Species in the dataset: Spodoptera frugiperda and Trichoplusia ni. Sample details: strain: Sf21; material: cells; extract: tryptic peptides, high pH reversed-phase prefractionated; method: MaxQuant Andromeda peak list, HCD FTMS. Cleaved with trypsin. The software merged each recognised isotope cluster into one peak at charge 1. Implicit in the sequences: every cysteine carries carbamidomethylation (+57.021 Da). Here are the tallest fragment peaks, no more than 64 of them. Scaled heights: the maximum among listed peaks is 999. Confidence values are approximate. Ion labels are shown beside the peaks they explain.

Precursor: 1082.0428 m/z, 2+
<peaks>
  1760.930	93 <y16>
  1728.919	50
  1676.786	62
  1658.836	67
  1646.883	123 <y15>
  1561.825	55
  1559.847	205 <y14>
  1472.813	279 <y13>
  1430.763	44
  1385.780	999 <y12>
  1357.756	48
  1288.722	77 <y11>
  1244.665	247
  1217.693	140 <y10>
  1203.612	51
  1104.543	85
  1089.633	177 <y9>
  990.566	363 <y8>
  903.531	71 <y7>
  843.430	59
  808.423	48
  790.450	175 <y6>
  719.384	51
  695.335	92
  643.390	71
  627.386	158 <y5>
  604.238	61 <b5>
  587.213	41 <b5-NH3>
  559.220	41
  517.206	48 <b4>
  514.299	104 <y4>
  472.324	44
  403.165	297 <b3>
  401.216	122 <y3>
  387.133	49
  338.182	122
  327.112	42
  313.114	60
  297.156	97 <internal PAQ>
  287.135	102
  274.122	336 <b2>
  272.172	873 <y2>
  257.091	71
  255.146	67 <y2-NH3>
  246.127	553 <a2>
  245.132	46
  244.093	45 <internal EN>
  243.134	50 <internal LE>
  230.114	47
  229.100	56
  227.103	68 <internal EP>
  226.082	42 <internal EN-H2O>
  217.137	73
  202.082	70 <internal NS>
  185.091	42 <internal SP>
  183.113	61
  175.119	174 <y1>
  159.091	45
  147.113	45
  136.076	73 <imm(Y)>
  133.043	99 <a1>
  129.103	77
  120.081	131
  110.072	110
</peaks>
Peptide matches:
1. CLENSSSPAQVSLYLLEPR, probability 99%
Modified residues: only the fixed ones
Chemical formula: C93H151N25O32S
Precursor mass error: +1.5 ppm
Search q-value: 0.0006
Observed mass: 2162.071 Da